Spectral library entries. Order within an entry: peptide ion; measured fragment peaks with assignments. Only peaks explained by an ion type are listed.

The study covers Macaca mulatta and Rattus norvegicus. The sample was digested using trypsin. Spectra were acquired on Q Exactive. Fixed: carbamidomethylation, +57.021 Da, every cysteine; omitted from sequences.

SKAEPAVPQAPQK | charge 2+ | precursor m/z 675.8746
129.102	100	y1-H2O
130.087	9	y1-NH3
147.113	22	y1
198.124	9	b2-H2O
199.108	4	b2-NH3
216.134	30	b2
258.145	4	y2-NH3
269.162	16	b3-H2O
287.171	13	b3
297.157	14	int PQA
372.224	25	y3
388.219	79	a4
398.203	9	b4-H2O
416.210	26	b4
443.261	10	y4
564.315	14	int PAVPQA
668.372	69	y6
683.374	12	b7
767.441	5	y7
935.529	77	y9
979.515	4	b10
1064.569	7	y10
1135.611	16	y11
Chance of being right: 99%

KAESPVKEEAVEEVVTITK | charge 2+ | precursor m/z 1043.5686
147.113	26	y1
248.160	52	y2
358.161	28	int VEE
361.241	21	y3
398.201	16	b4-H2O
416.213	18	b4
462.292	100	y4
612.333	16	b6
713.854	19	b13^2
763.389	59	b14^2
854.440	24	b16-H2O^2
911.463	28	b17-NH3^2
1034.566	22	precursor-H2O^2
1035.053	27	precursor-NH3^2
1168.623	49	b11
1346.705	47	y12
1426.717	27	b13
1474.790	25	y13
1525.765	26	b14
1624.830	27	b15
1625.828	49	b15 M+1
1670.920	25	y15
Chance of being right: 99%

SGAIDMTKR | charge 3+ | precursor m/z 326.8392
74.061	1	immonium T
84.081	16	immonium K-NH3
86.097	100	immonium L/I
88.040	2	immonium D
101.071	11	int GA-CO
104.053	10	immonium M
117.066	11	a2
129.066	4	int GA
145.060	13	b2
157.133	17	int AI-CO
175.119	13	y1
185.128	3	int AI
201.123	2	int ID-CO
229.118	3	int ID
233.095	2	int MT
242.148	1	int GAI
268.154	3	y4^2
303.213	4	y2
382.211	5	y6^2
404.261	11	y3
417.727	1	y7^2
446.240	2	y8^2
535.300	20	y4
633.296	1	y5-NH3
650.327	44	y5
763.407	6	y6
Chance of being right: 99%